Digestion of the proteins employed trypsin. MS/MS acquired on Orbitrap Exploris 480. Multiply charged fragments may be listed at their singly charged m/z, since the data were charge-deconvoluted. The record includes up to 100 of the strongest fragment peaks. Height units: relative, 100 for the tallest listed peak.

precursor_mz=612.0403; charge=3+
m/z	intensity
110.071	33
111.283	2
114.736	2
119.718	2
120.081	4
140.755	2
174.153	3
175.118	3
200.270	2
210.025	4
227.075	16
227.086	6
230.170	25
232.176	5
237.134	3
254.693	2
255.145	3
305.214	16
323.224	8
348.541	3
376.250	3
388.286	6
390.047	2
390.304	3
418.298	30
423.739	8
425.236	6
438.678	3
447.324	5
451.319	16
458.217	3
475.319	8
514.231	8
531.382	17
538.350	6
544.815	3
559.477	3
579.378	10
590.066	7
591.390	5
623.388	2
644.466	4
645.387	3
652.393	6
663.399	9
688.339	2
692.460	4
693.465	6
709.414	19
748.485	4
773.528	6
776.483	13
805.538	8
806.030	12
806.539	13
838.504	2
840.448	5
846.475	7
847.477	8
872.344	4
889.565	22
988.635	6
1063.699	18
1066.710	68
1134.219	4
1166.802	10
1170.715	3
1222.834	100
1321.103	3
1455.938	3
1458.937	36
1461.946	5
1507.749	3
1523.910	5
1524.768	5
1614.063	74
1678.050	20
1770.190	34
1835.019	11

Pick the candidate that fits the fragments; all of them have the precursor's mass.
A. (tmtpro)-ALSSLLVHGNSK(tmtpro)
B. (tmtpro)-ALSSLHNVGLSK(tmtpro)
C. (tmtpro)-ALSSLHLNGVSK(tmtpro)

A, which is (tmtpro)-ALSSLLVHGNSK(tmtpro). Totals of matched b and y ions: 11 for A, 5 for B and 5 for C.

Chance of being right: 99%
Identified fragments: imm. H = 110.071; b(6) = 889.565; y(4) = 709.414; y(1) = 451.319; whole tag = 305.214; b(5) = 776.483; b(4) = 663.399; y(5) 2+ = 423.739; y(5) = 846.475; y(3) = 652.393; b(7) = 988.635; y(2) = 538.350; a(5) = 748.485; b(4)-H2O = 645.387; b(1) = 376.250